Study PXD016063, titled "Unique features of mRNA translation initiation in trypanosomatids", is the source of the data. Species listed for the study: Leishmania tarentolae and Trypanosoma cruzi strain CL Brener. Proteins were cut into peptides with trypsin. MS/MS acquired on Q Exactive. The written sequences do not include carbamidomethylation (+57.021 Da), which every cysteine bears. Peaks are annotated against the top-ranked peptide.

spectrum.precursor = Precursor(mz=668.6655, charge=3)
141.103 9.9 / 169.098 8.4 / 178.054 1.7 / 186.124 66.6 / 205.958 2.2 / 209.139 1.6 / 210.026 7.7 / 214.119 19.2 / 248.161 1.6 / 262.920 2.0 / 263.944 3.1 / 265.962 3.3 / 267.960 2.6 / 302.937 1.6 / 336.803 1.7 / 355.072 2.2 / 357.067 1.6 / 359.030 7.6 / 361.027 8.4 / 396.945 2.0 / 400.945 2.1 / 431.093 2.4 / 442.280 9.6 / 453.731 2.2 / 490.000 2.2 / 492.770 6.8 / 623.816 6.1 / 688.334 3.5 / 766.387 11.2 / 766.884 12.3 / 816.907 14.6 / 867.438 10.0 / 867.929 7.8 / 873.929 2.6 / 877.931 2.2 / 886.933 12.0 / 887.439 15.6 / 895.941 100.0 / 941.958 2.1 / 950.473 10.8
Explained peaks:
442.280,y4
492.770,y8^2+
623.816,y10^2+ +FD
688.334,y11^2+ +E
766.387,y13^2+ +GV
816.907,y14^2+ +T
867.438,y15^2+ +T
895.941,y16^2+ +G
214.119,b2 +NV
886.933,b16^2+
887.439,b9-H2O
877.931,b16-H2O^2+
186.124,a2
766.884,y13^2+ M+1
First choice: NVGTTGVEFDREQEPIGR
Posterior probability: 0.99
Mods: none; Mass error: +1.9 ppm; Share of listed intensity explained: 74%; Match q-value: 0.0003; Observed mass: 2002.975 Da